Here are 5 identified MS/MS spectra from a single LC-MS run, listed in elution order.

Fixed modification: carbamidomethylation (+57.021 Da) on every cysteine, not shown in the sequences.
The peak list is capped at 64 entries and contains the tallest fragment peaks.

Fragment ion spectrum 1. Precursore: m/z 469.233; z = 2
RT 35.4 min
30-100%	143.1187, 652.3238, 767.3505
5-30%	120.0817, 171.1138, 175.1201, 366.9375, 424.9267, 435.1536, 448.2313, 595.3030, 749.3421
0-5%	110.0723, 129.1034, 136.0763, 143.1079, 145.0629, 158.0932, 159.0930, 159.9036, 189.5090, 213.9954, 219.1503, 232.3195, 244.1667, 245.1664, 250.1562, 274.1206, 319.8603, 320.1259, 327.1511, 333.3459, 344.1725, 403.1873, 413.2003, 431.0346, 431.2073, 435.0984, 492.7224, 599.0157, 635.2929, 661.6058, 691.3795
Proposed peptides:
* AVN[Deamidated]GFSWR (prob. 0.99)
Assigned peaks: 120.0817 (imm. F); 143.1187 (a2); 158.0932 (y1-NH3); 159.0930 (imm. W); 171.1138 (b2); 175.1201 (y1); 274.1206 (SW internal); 320.1259 (N[Deamidated]GF internal); 344.1725 (y2-NH3); 431.2073 (y3-NH3); 448.2313 (y3); 595.3030 (y4); 635.2929 (y5-NH3); 652.3238 (y5); 749.3421 (y6-H2O); 767.3505 (y6)

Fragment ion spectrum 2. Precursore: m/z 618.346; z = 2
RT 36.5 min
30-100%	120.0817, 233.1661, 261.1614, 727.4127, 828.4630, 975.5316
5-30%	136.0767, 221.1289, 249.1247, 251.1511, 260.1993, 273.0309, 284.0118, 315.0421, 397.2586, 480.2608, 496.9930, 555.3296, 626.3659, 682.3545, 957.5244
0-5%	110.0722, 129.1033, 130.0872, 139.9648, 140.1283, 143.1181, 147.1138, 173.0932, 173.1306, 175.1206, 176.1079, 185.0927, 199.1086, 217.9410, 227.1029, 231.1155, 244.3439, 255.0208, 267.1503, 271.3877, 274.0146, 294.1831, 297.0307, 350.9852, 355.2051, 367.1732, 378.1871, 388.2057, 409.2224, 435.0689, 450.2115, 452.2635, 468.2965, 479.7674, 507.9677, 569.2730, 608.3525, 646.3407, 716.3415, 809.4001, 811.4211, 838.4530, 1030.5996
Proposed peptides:
* LFFTTASAHLK (prob. 0.99)
Assigned peaks: 110.0722 (imm. H); 120.0817 (imm. F); 129.1033 (y1-H2O); 130.0872 (y1-NH3); 147.1138 (y1); 173.0932 (TA internal); 221.1289 (FT-CO internal); 231.1155 (FT-H2O internal); 233.1661 (a2); 249.1247 (FT internal); 251.1511 (HL internal); 260.1993 (y2); 261.1614 (b2); 355.2051 (y7-H2O++); 367.1732 (ASAH internal); 397.2586 (y3); 409.2224 (SAHL internal); 468.2965 (y4); 555.3296 (y5); 608.3525 (y6-H2O); 626.3659 (y6); 727.4127 (y7); 828.4630 (y8); 957.5244 (y9-H2O); 975.5316 (y9)

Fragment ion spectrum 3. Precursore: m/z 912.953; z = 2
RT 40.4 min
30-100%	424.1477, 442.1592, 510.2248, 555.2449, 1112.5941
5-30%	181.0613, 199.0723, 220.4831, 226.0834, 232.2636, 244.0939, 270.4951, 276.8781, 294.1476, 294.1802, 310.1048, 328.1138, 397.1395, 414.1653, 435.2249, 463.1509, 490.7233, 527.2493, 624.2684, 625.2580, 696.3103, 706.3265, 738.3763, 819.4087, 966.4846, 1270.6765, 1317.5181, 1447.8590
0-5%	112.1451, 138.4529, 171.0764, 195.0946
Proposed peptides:
* [Gln->pyro-Glu]-QSENISAPPVLSEDIDK (prob. 0.90)
Assigned peaks: 171.0764 (a2); 181.0613 (b2-H2O); 199.0723 (b2); 226.0834 (EN-H2O internal); 244.0939 (EN internal); 294.1802 (PPV internal); 310.1048 (b3-H2O); 328.1138 (b3); 414.1653 (a4); 424.1477 (b4-H2O); 442.1592 (b4); 527.2493 (a5); 555.2449 (b5); 624.2684 (b6-H2O); 625.2580 (b6-NH3); 706.3265 (y6); 819.4087 (y7); 1112.5941 (y10); 1270.6765 (y12)

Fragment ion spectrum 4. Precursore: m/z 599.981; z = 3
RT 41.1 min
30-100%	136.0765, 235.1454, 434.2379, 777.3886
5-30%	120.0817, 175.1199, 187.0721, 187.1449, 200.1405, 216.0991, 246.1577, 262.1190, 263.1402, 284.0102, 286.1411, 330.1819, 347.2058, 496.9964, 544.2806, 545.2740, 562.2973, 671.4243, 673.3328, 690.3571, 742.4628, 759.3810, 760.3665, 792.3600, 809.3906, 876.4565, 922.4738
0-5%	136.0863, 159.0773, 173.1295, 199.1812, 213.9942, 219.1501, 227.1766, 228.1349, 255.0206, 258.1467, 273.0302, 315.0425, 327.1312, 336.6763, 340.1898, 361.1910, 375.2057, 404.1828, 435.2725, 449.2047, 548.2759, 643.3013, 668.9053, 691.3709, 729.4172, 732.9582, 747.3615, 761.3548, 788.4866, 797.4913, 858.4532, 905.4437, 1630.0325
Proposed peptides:
* YVGEVFNIVSQQSTAR (prob. 0.99)
Assigned peaks: 120.0817 (imm. F); 136.0765 (imm. Y); 159.0773 (GE-CO internal); 175.1199 (y1); 187.0721 (GE internal); 200.1405 (NI-CO internal); 216.0991 (SQ internal); 228.1349 (NI internal); 235.1454 (a2); 246.1577 (y2); 262.1190 (FN internal); 263.1402 (b2); 286.1411 (VGE internal); 330.1819 (y3-NH3); 336.6763 (y6-H2O++); 347.2058 (y3); 361.1910 (VFN internal); 375.2057 (FNI internal); 434.2379 (y4); 449.2047 (b4); 545.2740 (y5-NH3); 548.2759 (b5); 562.2973 (y5); 673.3328 (y6-NH3); 690.3571 (y6); 759.3810 (y7-H2O); 760.3665 (y7-NH3); 777.3886 (y7); 792.3600 (b7-NH3); 809.3906 (b7); 858.4532 (y8-H2O); 876.4565 (y8); 905.4437 (b8-NH3); 922.4738 (b8)

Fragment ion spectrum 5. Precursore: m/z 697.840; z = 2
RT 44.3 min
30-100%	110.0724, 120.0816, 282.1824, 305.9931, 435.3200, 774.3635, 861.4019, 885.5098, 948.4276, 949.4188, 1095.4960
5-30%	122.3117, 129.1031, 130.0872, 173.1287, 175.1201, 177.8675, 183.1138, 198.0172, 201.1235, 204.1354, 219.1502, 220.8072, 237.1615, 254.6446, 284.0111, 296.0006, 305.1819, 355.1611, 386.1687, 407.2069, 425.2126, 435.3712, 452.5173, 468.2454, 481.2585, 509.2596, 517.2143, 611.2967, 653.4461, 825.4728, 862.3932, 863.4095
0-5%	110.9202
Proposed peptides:
* ISVFSSYWSYR (prob. 0.90)
Assigned peaks: 120.0816 (imm. F); 173.1287 (a2); 175.1201 (y1); 183.1138 (b2-H2O); 201.1235 (b2); 282.1824 (b3-H2O); 407.2069 (y3-H2O); 425.2126 (y3); 611.2967 (y4); 774.3635 (y5); 861.4019 (y6); 948.4276 (y7); 1095.4960 (y8)

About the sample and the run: The material is from Homo sapiens. Digestion of the proteins employed trypsin. Fragmentation mode: HCD.